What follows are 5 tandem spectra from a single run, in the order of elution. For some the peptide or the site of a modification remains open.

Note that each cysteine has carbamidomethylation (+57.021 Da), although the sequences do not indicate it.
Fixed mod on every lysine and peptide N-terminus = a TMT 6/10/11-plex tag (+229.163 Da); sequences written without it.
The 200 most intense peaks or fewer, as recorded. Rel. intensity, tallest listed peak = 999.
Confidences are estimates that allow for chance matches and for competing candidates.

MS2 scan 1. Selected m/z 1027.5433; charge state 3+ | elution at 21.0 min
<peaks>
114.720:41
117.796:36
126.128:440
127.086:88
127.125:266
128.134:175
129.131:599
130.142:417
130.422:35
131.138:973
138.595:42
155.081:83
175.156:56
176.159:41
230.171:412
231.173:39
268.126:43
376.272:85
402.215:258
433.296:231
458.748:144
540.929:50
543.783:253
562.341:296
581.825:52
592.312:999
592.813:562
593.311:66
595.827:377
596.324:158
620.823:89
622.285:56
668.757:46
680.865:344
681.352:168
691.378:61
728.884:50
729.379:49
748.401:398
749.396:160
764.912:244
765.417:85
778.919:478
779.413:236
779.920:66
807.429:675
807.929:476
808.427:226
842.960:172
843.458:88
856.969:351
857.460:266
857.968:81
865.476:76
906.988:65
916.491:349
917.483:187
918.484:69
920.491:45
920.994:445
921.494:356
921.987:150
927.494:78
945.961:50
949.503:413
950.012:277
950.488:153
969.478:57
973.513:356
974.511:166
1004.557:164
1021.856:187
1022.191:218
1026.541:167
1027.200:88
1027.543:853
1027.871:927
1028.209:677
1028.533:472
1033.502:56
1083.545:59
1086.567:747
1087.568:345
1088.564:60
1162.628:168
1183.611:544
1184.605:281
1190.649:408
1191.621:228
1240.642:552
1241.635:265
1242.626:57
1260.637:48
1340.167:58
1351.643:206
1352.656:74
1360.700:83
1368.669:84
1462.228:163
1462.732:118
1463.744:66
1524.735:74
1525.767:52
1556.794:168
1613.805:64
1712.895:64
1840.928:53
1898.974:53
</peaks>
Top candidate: no reliable match
Neutral mass: 3079.608 Da

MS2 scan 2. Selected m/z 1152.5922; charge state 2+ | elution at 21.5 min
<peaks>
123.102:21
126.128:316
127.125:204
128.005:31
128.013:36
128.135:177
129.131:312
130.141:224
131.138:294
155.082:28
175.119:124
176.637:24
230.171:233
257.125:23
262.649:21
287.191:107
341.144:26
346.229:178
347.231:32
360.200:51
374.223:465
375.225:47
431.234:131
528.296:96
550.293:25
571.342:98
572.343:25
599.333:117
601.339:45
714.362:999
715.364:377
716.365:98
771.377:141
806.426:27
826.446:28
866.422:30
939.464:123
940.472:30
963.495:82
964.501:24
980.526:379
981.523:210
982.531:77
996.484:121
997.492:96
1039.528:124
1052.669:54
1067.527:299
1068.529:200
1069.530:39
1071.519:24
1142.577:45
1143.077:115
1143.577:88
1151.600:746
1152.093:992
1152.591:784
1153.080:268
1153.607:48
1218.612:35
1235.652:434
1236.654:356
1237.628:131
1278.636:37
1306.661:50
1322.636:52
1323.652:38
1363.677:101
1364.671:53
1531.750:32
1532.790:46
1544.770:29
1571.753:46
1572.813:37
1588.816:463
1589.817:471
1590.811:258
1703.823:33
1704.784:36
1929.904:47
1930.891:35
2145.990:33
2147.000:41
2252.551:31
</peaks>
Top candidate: GSPGADGPAGAPGTPGPQGIAGQR isolated at M+2 (99%)
PTMs: only the fixed ones | Neutral mass: 2303.170 Da (M+2 peak)
Marked peaks: tag reporter at 126.128, tag reporter at 127.125, tag reporter at 128.135, tag reporter at 129.131, tag reporter at 130.141, tag reporter at 131.138, int. PG at 155.082, y1 at 175.119, cleaved tag at 230.171, int. AGQ at 257.125, b1 at 287.191, int. PGAD at 341.144, a2 at 346.229, a2 isotope at 347.231, y3 at 360.200, b2 at 374.223, b2 isotope at 375.225, y4 at 431.234, b4 at 528.296, int. PGPQGI at 550.293, a5 at 571.342, a5 isotope at 572.343, b5 at 599.333, y6 at 601.339, b6 at 714.362, b6 isotope at 715.364, b6 2nd isotope at 716.365, b7 at 771.377, y8 at 826.446, b9 at 939.464, b9 isotope at 940.472, y10-NH3 at 963.495, y10-NH3 isotope at 964.501, y10 at 980.526, y10 isotope at 981.523, y10 2nd isotope at 982.531, b10 at 996.484, b10 isotope at 997.492, a11 at 1039.528, b11 at 1067.527, b11 isotope at 1068.529, b11 2nd isotope at 1069.530, p-H2O 2+ at 1142.577, p-NH3 2+ at 1143.077, p-NH3 2+ isotope at 1143.577, y13-NH3 at 1218.612, y13 at 1235.652, y13 isotope at 1236.654, y14 at 1306.661, b14 at 1322.636, y15 at 1363.677, y15 isotope at 1364.671, y18 at 1588.816, y18 isotope at 1589.817, y18 2nd isotope at 1590.811, y19 at 1703.823

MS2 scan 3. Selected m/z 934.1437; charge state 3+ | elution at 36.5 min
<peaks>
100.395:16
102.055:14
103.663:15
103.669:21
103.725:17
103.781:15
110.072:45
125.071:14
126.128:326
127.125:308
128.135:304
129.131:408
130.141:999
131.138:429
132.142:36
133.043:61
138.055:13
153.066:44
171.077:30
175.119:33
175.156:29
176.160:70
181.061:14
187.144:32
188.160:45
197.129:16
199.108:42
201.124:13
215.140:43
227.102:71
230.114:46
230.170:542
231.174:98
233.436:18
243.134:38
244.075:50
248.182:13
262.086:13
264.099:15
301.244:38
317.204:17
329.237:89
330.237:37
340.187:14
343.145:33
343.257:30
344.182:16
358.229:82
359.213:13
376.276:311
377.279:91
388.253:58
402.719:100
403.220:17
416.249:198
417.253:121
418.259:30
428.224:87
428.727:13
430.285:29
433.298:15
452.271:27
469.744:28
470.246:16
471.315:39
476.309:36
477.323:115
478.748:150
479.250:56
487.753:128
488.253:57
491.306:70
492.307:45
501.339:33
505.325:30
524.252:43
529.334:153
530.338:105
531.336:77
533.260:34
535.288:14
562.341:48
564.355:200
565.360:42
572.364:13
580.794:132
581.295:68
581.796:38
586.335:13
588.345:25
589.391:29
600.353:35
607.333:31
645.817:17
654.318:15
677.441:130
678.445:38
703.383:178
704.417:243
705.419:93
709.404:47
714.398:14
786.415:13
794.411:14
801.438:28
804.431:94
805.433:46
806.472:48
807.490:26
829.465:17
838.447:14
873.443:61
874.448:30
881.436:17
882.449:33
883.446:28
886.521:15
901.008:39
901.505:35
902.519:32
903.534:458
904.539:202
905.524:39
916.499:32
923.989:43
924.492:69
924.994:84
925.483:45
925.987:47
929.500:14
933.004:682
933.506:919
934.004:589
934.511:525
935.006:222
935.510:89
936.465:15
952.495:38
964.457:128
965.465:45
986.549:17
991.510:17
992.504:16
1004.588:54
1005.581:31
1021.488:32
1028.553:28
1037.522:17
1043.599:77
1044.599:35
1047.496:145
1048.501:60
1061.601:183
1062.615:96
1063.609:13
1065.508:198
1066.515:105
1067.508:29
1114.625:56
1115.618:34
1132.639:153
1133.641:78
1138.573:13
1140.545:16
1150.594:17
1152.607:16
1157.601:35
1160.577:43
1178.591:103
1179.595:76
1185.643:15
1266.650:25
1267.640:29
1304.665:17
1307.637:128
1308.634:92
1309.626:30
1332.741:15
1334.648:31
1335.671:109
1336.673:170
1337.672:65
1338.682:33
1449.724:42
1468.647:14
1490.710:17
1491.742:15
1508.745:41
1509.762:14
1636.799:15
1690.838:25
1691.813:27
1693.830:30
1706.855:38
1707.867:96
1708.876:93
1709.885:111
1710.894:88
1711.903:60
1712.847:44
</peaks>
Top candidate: VTTGDTCTLECTVAGTPELSTK isolated at M+1 (99%)
PTMs: only the fixed ones | Neutral mass: 2799.409 Da (M+1 peak)
Marked peaks: immonium E at 102.055, tag reporter at 126.128, tag reporter at 127.125, tag reporter at 128.135, tag reporter at 129.131, tag reporter at 130.141, tag reporter at 131.138, tag reporter isotope at 132.142, immonium C(cam) at 133.043, int. AGT at 230.114, cleaved tag at 230.170, cleaved tag isotope at 231.174, a1 at 301.244, b1 at 329.237, b1 isotope at 330.237, int. PEL at 340.187, int. TLE at 344.182, y1 at 376.276, y1 isotope at 377.279, b2 at 430.285, y6 2+ at 452.271, y2 at 477.323, y3 at 564.355, y3 isotope at 565.360, y4 at 677.441, y4 isotope at 678.445, b5 at 703.383, b6-H2O at 786.415, b6 at 804.431, b6 isotope at 805.433, y6 at 903.534, y6 isotope at 904.539, a7 at 936.465, b7 at 964.457, b7 isotope at 965.465, y7 at 1004.588, y8-H2O at 1043.599, y8-H2O isotope at 1044.599, b8-H2O at 1047.496, b8-H2O isotope at 1048.501, y8 at 1061.601, b8 at 1065.508, b8 isotope at 1066.515, y9-H2O at 1114.625, y9 at 1132.639, y9 isotope at 1133.641, a9 at 1150.594, b9-H2O at 1160.577, b9 at 1178.591, b9 isotope at 1179.595, b10 at 1307.637, b10 isotope at 1308.634, b10 2nd isotope at 1309.626

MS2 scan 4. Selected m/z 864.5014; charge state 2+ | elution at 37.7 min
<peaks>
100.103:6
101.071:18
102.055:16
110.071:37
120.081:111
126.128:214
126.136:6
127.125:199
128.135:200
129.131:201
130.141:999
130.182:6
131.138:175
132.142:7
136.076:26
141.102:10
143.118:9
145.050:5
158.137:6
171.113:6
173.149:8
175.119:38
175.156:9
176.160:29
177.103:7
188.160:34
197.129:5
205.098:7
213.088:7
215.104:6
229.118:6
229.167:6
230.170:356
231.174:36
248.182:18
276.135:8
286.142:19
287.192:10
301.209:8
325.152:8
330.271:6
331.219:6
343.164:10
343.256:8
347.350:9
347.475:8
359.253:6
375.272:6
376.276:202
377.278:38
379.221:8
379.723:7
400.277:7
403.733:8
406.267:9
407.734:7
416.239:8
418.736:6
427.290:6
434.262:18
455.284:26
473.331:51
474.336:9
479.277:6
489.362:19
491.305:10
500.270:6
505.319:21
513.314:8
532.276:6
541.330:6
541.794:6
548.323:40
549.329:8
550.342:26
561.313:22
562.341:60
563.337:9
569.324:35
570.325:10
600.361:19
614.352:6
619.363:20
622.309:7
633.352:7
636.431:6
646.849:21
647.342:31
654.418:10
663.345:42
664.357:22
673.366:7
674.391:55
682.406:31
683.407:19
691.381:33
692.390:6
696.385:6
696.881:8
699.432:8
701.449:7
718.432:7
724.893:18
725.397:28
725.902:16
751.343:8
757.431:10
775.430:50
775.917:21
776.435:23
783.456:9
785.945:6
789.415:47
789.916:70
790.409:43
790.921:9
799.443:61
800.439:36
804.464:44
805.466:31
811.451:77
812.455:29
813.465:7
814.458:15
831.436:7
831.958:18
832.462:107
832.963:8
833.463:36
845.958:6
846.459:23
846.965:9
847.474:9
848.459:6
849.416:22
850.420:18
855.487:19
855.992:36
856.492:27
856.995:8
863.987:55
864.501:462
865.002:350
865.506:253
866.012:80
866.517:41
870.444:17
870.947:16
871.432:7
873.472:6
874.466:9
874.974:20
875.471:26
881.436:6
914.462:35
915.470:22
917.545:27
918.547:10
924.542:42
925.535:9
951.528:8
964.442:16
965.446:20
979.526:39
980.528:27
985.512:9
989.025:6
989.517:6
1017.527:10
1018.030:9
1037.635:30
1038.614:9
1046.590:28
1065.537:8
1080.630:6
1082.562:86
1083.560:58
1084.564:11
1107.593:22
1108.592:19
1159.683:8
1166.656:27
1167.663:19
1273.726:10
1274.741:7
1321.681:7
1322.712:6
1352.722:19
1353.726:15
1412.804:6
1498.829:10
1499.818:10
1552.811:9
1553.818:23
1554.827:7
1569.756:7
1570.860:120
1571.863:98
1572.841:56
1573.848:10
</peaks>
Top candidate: PQNLEILEGEK (99%)
PTMs: only the fixed ones | Neutral mass: 1726.988 Da
Marked peaks: immonium Q at 101.071, immonium E at 102.055, tag reporter at 126.128, tag reporter at 126.136, tag reporter at 127.125, tag reporter at 128.135, tag reporter at 129.131, tag reporter at 130.141, tag reporter at 131.138, tag reporter isotope at 132.142, cleaved tag at 230.170, cleaved tag isotope at 231.174, y1-NH3 at 359.253, y1 at 376.276, y1 isotope at 377.278, a2 at 427.290, b2 at 455.284, y2 at 505.319, a3 at 541.330, y3 at 562.341, b3 at 569.324, b3 isotope at 570.325, y4-H2O at 673.366, b4 at 682.406, b4 isotope at 683.407, y4 at 691.381, y4 isotope at 692.390, a5 at 783.456, y5 at 804.464, y5 isotope at 805.466, b5 at 811.451, b5 isotope at 812.455, b5 2nd isotope at 813.465, p-H2O 2+ at 855.487, p-NH3 2+ at 855.992, p-NH3 2+ isotope at 856.492, p-NH3 2+ 2nd isotope at 856.995, p 2+ at 864.501, p 2+ isotope at 865.002, p 2+ 2nd isotope at 865.506, p 2+ 3rd isotope at 866.012, y6 at 917.545, y6 isotope at 918.547, b6 at 924.542, b7 at 1037.635, y7 at 1046.590, y8 at 1159.683, b8 at 1166.656, b8 isotope at 1167.663, y9 at 1273.726, b10 at 1352.722, b10 isotope at 1353.726

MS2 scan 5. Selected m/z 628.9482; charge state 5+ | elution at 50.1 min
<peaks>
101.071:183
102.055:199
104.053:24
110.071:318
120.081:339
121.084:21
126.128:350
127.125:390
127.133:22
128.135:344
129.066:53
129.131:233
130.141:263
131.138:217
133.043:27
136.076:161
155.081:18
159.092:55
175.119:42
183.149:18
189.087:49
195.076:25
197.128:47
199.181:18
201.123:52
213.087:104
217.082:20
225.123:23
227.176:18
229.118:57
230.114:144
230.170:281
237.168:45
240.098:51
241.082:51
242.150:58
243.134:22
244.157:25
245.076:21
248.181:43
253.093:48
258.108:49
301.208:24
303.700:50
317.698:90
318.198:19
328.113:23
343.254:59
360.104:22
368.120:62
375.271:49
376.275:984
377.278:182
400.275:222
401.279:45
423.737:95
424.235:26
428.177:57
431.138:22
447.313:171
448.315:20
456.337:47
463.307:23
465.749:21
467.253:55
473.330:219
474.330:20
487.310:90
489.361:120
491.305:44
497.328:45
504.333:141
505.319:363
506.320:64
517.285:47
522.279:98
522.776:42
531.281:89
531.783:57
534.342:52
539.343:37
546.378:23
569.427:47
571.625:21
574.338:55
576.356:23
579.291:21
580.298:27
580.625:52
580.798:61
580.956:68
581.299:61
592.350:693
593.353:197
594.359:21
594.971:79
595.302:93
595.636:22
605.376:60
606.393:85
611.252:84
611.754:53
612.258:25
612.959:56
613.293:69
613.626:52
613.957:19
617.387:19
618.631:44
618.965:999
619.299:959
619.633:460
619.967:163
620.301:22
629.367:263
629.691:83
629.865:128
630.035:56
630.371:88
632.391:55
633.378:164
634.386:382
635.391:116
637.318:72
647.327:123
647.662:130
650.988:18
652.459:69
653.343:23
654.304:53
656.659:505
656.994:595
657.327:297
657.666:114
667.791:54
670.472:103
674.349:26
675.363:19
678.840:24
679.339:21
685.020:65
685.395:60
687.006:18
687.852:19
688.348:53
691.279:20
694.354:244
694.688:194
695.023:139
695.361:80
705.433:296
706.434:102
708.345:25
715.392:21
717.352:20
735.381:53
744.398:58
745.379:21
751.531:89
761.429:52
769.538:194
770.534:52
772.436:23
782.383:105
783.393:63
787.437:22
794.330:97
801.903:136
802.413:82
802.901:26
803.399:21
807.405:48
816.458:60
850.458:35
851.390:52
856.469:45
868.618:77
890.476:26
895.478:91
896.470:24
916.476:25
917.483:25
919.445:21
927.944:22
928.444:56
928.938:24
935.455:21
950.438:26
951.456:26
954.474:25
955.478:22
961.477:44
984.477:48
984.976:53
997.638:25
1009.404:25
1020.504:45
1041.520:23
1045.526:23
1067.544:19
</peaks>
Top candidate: AVPHPDSQPDTIDHDLLLLQLSEK isolated at M+1 (99%)
PTMs: only the fixed ones | Neutral mass: 3139.705 Da (M+1 peak)
Marked peaks: immonium Q at 101.071, immonium E at 102.055, immonium H at 110.071, tag reporter at 126.128, tag reporter at 127.125, tag reporter at 127.133, tag reporter at 128.135, tag reporter at 129.131, tag reporter at 130.141, tag reporter at 131.138, int. DT-CO at 189.087, int. VP at 197.128, int. LL-CO at 199.181, int. LS at 201.123, int. PD at 213.087, int. DT at 217.082, int. LL at 227.176, int. ID at 229.118, cleaved tag at 230.170, int. LQ at 242.150, y2-H2O 2+ at 244.157, int. DH at 253.093, b1 at 301.208, b4 2+ at 317.698, b4 2+ isotope at 318.198, int. DHD at 368.120, y1 at 376.275, y1 isotope at 377.278, b2 at 400.275, b2 isotope at 401.279, b6 2+ at 423.737, b6 2+ isotope at 424.235, int. PDSQ at 428.177, b7 2+ at 467.253, y2-H2O at 487.310, b3 at 497.328, y2 at 505.319, y2 isotope at 506.320, b8-H2O 2+ at 522.279, b8 2+ at 531.281, b8 2+ isotope at 531.783, y3-H2O at 574.338, b14 3+ at 580.625, b14 3+ isotope at 580.956, y3 at 592.350, y3 isotope at 593.353, y3 2nd isotope at 594.359, a4 at 606.393, b15 3+ at 618.965, b15 3+ isotope at 619.299, b15 3+ 2nd isotope at 619.633, b15 3+ 3rd isotope at 619.967, b4 at 634.386, b4 isotope at 635.391, b10 2+ at 637.318, b16 3+ at 656.659, b16 3+ isotope at 656.994, b16 3+ 2nd isotope at 657.327, b16 3+ 3rd isotope at 657.666, b11-H2O 2+ at 678.840, b11-H2O 2+ isotope at 679.339, b11 2+ at 687.852, b11 2+ isotope at 688.348, b17 3+ at 694.354, b17 3+ isotope at 694.688, b17 3+ 2nd isotope at 695.023, b17 3+ 3rd isotope at 695.361, y4 at 705.433, y4 isotope at 706.434, b12-H2O 2+ at 735.381, b13 2+ at 801.903, y5-NH3 at 816.458, b15 2+ at 927.944, b15 2+ isotope at 928.444, b15 2+ 2nd isotope at 928.938, b16 2+ at 984.477, b16 2+ isotope at 984.976

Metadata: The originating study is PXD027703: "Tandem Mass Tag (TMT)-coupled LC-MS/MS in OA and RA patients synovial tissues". The sample derives from Homo sapiens. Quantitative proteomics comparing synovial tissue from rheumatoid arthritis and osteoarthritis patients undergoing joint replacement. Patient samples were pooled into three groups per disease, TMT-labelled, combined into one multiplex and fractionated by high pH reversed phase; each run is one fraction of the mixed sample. Sample details: run type: fraction series; material: synovial tissue; mixed groups: rheumatoid arthritis pools and osteoarthritis pools; extract: high pH reversed-phase peptide fraction. Proteolytic enzyme: trypsin. MS2 spectra: HCD, acquired on Q Exactive.